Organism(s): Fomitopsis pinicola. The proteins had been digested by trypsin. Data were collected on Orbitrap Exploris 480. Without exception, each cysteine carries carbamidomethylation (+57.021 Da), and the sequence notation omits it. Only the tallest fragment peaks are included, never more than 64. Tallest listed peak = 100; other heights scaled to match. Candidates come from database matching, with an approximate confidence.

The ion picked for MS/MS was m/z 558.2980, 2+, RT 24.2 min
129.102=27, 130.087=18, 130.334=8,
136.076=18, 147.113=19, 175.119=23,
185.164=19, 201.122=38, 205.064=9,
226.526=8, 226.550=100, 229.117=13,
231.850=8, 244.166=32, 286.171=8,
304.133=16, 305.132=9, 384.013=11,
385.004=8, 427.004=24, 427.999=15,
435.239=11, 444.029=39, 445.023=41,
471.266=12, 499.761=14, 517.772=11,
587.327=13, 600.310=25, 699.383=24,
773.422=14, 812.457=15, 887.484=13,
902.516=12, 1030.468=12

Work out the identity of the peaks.
ion	m/z
y(1) +R	175.119
y(5)	471.266
y(6) +E	600.310
y(7) +V	699.383
y(8) +I	812.457
b(3) +VGM(ox)	304.133
y(10)-H2O 2+	499.761
a(2)	129.102

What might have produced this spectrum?
VGM(ox)IVEGAPAR
Confidence: 0.99

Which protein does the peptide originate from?
Aminomethyltransferase (FOMPIDRAFT_1026007, S8F7U3, Fomitopsis schrenkii), residues 277 to 287.

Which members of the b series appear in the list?
b3.